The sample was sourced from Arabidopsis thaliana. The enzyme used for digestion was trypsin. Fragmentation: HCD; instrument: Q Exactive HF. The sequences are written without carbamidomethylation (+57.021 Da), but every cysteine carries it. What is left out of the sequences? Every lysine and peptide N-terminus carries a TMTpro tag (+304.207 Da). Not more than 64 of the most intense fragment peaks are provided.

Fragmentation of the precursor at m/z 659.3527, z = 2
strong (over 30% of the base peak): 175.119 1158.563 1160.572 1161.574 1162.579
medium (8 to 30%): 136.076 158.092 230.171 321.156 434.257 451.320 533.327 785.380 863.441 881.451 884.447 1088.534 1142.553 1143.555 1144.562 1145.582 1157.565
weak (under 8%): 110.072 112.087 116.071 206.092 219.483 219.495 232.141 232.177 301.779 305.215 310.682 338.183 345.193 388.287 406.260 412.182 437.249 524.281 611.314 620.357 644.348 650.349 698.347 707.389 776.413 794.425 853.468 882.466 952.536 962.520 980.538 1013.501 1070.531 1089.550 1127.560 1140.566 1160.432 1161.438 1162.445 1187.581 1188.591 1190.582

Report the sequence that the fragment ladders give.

A precursor at m/z 659.3527 with charge 2+ means a neutral mass of 1316.691 Da.

For the y series, read from the C-terminus and start from water plus a proton (19.018):
y1 175.119: +156.101 = R
y2 338.183: +163.064 = Y
y3 437.249: +99.066 = V
y4 524.281: +87.032 = S
y5 611.314: +87.033 = S
y6 698.347: +87.033 = S
y7 785.380: +87.033 = S
y8 884.447: +99.067 = V
From the last y ion up to MH+: 433.25 = E with the terminal +304.21

For the b series, read from the N-terminus and start from a proton (1.007):
b1 434.257: +433.250 = E with the terminal +304.21
b2 533.327: +99.070 = V
b3 620.357: +87.030 = S
b4 707.389: +87.032 = S
b5 794.425: +87.036 = S
b6 881.451: +87.026 = S
MH+ less water exceeds the last b ion by 418.24, corresponding to residues left unassigned

The match is the peptide EVSSSSVYR. Its calculated mass is 1316.690 Da.

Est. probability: 99%
Fragment matches:
y1	175.119
y2	338.183
y3	437.249
y4	524.281
y5	611.314
y6	698.347
y7	785.380
y8	884.447
b1	434.257
b2	533.327
b3	620.357
b4	707.389
b5	794.425
b6	881.451
y1-NH3	158.092
y2-NH3	321.156
b5-H2O	776.413
b6-H2O	863.441
b7-H2O	962.520
a1	406.260
parent-H2O²⁺	650.349
Imm-R-NH3	112.087
Imm-Y	136.076
intact tag	305.215